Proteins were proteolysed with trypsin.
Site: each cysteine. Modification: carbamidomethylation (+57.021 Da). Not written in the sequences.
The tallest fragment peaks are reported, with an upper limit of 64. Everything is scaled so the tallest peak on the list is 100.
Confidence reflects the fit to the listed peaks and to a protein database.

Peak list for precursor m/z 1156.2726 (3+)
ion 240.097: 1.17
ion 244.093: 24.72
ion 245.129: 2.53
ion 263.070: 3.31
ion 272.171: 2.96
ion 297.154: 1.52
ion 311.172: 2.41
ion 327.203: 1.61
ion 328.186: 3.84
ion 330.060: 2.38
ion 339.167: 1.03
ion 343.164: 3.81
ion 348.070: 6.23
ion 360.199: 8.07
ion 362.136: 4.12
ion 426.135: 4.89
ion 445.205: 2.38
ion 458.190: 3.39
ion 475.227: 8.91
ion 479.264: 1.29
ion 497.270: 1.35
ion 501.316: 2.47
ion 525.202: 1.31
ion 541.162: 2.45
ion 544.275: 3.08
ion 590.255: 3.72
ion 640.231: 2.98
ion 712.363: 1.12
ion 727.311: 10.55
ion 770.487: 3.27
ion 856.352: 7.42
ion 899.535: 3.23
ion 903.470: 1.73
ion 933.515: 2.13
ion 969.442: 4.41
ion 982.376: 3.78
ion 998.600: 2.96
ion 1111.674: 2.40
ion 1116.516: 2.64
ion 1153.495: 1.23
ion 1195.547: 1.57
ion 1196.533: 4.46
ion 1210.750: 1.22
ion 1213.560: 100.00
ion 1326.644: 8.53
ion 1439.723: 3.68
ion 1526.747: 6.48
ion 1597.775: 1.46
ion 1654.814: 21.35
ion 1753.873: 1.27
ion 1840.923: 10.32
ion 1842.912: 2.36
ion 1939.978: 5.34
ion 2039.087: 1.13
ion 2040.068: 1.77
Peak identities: 501.316 is y4; 770.487 is y7; 899.535 is y8; 998.600 is y9; 1111.674 is y10; 1210.750 is y11; 2039.087 is y19; 328.186 is b3
Hits: {"DVLMEEIIANYHANTQDAEVVLVEGLVPTRK": "85%", "other": "15%"}
PTMs: none; Monoisotopic mass: 3465.7814 Da; Backbone bonds with an ion: 8 of 30; Measured neutral mass: 3465.796 Da